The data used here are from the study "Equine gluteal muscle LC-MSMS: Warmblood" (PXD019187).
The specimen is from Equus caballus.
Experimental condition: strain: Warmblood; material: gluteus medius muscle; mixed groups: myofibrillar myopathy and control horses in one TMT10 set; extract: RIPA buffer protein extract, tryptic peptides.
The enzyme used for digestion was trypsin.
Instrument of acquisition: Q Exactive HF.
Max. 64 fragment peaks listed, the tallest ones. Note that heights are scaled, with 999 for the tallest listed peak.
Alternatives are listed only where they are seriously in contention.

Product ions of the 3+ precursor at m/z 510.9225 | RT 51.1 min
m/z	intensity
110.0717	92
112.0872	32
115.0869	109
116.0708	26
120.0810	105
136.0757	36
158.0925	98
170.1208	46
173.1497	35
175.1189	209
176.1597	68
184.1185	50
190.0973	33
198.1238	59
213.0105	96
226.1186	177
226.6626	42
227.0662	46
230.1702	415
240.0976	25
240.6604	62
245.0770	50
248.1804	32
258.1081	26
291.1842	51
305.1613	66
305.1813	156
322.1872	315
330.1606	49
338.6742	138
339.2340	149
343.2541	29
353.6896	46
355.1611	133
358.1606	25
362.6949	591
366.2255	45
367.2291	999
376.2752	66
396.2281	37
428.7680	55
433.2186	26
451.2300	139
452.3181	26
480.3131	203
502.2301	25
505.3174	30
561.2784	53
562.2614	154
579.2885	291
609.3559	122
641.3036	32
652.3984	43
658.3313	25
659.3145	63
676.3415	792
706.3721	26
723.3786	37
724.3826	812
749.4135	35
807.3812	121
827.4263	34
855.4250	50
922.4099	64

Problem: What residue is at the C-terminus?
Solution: Arginine [R].

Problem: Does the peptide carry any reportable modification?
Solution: Yes. Present: a TMT 6/10/11-plex tag on the N-terminus.

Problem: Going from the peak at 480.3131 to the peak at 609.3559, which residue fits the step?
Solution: The interval measures 129.0428 and matches glutamate (E), residue mass 129.0426.

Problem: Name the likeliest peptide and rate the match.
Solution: (tmt)-HIEDMPQEFR, high

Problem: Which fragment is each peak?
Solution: 110.07: imm(H); 112.09: imm(R-17); 120.08: imm(F); 158.09: y1-17; 175.12: y1; 184.12: b1^2; 226.12: y3^2; 227.07: ED-18 internal; 230.17: tag ion; 240.10: QE-18 internal; 240.66: b2^2; 245.08: ED internal; 258.11: QE internal; 305.16: y2-17; 305.18: b3^2; 322.19: y2; 330.16: y5-17^2; 338.67: y5^2; 339.23: a1; 353.69: b4-18^2; 355.16: PQE internal; 358.16: IED internal; 362.69: b4^2; 367.23: b1; 433.22: y3-18; 451.23: y3; 452.32: a2; 480.31: b2; 502.23: PQEF internal; 561.28: y4-18; 562.26: y4-17; 579.29: y4; 609.36: b3; 658.33: y5-18; 659.31: y5-17; 676.34: y5; 706.37: b4-18; 724.38: b4; 807.38: y6; 827.43: a5; 855.43: b5; 922.41: y7

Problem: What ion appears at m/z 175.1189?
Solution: m/z 175.1189 is identified as y1, representing the last residue (R), charge 1+.

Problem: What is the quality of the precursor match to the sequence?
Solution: That is an error of -2.8 ppm, since the calculated m/z is 510.9239.

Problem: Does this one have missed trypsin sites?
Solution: No missed sites.